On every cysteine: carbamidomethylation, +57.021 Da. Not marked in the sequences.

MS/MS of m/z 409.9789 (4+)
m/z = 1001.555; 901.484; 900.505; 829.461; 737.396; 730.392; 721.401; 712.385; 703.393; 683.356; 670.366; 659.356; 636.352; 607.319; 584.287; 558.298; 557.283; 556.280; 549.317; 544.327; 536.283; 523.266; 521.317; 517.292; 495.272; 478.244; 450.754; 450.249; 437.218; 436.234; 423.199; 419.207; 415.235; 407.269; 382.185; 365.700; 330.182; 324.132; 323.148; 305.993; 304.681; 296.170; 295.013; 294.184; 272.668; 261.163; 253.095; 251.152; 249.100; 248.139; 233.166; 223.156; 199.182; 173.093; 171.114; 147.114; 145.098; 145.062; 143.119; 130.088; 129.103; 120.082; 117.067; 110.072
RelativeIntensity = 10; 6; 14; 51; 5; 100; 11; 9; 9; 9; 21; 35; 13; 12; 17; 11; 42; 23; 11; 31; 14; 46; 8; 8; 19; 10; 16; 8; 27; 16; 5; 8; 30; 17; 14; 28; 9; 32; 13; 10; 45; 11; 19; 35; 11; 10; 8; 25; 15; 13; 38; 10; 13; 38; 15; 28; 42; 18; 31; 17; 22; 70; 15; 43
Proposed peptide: SGQHLITAVADHLFK
Assignment confidence: near certain
Other possibilities: nothing close
Modified residues: none
Monoisotopic mass: 1635.8733 Da
Precursor mass error: +8.1 ppm
Intensity explained: 74%
Bonds covered: 12 of 14
Organism: Homo sapiens
Peak assignments:
imm(H) 110.07
a2+ 117.07
imm(F) 120.08
y1-H2O+ 129.10
y1-NH3+ 130.09
internal AV-CO 143.12
b2+ 145.06
internal TA-CO 145.10
y1+ 147.11
internal AV 171.11
internal TA 173.09
internal HL-CO 223.16
internal LF-CO 233.17
internal HL 251.15
internal DH 253.10
internal LF 261.16
y4++ 272.67
y2+ 294.18
internal GQH 323.15
internal ADH 324.13
y5++ 330.18
y6++ 365.70
y3+ 407.27
y7++ 415.24
internal VADH 423.20
internal GQHL 436.23
internal ADHL 437.22
y8++ 450.75
a5+ 495.27
y14+++ 517.29
b5+ 523.27
y4+ 544.33
b6+ 636.35
y5+ 659.36
y6-H2O+ 712.39
y6+ 730.39
b7+ 737.40
y7+ 829.46
y8+ 900.51
y9+ 1001.56

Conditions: Species sampled: Homo sapiens. Fragmentation: HCD.